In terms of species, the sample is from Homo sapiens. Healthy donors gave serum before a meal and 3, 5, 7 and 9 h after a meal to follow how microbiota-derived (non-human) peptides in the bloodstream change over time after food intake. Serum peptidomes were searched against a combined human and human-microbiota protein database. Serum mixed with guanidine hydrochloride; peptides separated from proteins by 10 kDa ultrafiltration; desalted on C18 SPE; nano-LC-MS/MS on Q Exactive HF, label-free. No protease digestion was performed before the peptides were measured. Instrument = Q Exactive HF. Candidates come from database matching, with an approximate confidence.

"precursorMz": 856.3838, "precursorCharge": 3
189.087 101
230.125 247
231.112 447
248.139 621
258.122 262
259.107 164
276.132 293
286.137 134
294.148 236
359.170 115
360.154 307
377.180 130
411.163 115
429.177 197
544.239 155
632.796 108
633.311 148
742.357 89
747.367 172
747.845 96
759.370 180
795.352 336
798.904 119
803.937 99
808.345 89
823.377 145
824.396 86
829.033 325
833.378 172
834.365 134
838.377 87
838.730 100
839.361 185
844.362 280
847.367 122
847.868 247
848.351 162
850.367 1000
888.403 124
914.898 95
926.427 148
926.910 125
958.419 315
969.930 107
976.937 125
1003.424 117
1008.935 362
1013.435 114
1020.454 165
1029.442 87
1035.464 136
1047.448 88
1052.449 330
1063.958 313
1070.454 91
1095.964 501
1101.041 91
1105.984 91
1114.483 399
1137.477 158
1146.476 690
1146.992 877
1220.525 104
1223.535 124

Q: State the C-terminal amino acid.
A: Residue: methionine (M).

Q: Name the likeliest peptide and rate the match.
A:
- QFTSSTSYNRGDSTFESKSYKM(ox), 0.99

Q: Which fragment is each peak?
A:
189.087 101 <internal TS>
230.125 247 <n/a>
231.112 447 <n/a>
248.139 621 <a2>
258.122 262 <b2-H2O>
259.107 164 <b2-NH3>
276.132 293 <b2>
286.137 134 <n/a>
294.148 236 <y2>
359.170 115 <b3-H2O>
360.154 307 <b3-NH3>
377.180 130 <b3>
411.163 115 <n/a>
429.177 197 <n/a>
544.239 155 <y4>
632.796 108 <n/a>
633.311 148 <n/a>
742.357 89 <y6-NH3>
747.367 172 <n/a>
747.845 96 <n/a>
759.370 180 <y6>
795.352 336 <n/a>
798.904 119 <n/a>
803.937 99 <n/a>
808.345 89 <n/a>
823.377 145 <n/a>
824.396 86 <n/a>
829.033 325 <n/a>
833.378 172 <y14²⁺>
834.365 134 <n/a>
838.377 87 <n/a>
838.730 100 <n/a>
839.361 185 <n/a>
844.362 280 <n/a>
847.367 122 <n/a>
847.868 247 <n/a>
848.351 162 <n/a>
850.367 1000 <p-H2O³⁺>
888.403 124 <y7>
914.898 95 <y15²⁺>
926.427 148 <n/a>
926.910 125 <n/a>
958.419 315 <y16²⁺>
969.930 107 <n/a>
976.937 125 <y17-CH4SO²⁺>
1003.424 117 <b18-H2O²⁺>
1008.935 362 <y17²⁺>
1013.435 114 <n/a>
1020.454 165 <y18-CH4SO²⁺>
1029.442 87 <n/a>
1035.464 136 <y8>
1047.448 88 <b19-NH3²⁺>
1052.449 330 <y18²⁺>
1063.958 313 <n/a>
1070.454 91 <n/a>
1095.964 501 <y19²⁺>
1101.041 91 <n/a>
1105.984 91 <n/a>
1114.483 399 <n/a>
1137.477 158 <b20²⁺>
1146.476 690 <y20²⁺>
1146.992 877 <n/a>
1220.525 104 <n/a>
1223.535 124 <y10>